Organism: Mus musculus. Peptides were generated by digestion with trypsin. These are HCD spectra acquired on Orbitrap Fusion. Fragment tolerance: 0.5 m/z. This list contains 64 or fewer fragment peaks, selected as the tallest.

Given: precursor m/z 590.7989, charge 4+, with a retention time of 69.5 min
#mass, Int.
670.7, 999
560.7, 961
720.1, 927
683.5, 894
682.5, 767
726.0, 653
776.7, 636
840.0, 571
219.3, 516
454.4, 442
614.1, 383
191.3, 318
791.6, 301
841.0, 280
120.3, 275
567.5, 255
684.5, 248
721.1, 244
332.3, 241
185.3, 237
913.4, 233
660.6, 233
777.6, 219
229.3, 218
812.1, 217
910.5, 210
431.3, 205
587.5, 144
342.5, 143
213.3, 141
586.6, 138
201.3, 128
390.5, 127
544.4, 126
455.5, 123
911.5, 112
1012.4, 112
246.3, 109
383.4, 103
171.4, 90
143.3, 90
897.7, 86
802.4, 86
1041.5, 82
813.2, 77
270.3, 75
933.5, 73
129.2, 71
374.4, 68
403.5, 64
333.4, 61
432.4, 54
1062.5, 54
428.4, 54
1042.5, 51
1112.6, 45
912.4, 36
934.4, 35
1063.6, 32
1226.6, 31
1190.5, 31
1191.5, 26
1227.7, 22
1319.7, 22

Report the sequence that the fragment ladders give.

The uncharged mass of the precursor at m/z 590.7989 (4+) is 2359.166 Da.

y series, read from the C-terminus, starting from water plus a proton (19.018):
y(n) 431.3: +412.3 = an open gap
y(n) 544.4: +113.1 = L/I
y(n) 802.4: +258.0 = perhaps E + E
y(n) 933.5: +131.1 = M
y(n) 1062.5: +129.0 = E
y(n) 1190.5: +128.0 = K/Q
y(n) 1319.7: +129.2 = E
The whole peptide (MH+) lies 1040.5 above the last y ion, matching an open gap

In the b series, reading runs from the N-terminus and begins at a proton (1.007):
b2 270.3: +269.3 = a gap, perhaps L/I + R
b3 383.4: +113.1 = L/I
b4 454.4: +71.0 = A
b5 567.5: +113.1 = L/I
b6 682.5: +115.0 = D
b8 910.5: +228.0 = a gap, perhaps D + L/I, or E + V, or M + P, or N + N
b9 1041.5: +131.0 = M

Result: <gap 269.3>LALD<gap 228.0>ME(K/Q)EM<gap 258.0>L<gap 412.3>, incomplete where a mass is shown. L stands for leucine or isoleucine, which have the same mass.

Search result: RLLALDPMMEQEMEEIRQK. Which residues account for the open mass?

RL accounts for the 269.3 gap (calc. 269.185).
PM accounts for the 228.0 gap (calc. 228.093).
EE accounts for the 258.0 gap (calc. 258.085).
RQK accounts for the 412.3 gap (calc. 412.255).
Whole peptide: calculated 2359.170 Da, measured 2359.166.

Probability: 99%
Assignments:
b2+	270.3
b3+	383.4
b7++	390.5
y3+	431.3
y3+ 13C	432.4
b4+	454.4
b4+ 13C	455.5
y4+	544.4
y13+++	560.7
b5+	567.5
y10++	660.6
b6+	682.5
y11++	726.0
y12++	791.6
y6+	802.4
y13++	840.0
y14++	897.7
b8+	910.5
b8+ 13C	911.5
y7+	933.5
y7+ 13C	934.4
b9+	1041.5
b9+ 13C	1042.5
y8+	1062.5
y8+ 13C	1063.6
y9+	1190.5
y9+ 13C	1191.5
y10+	1319.7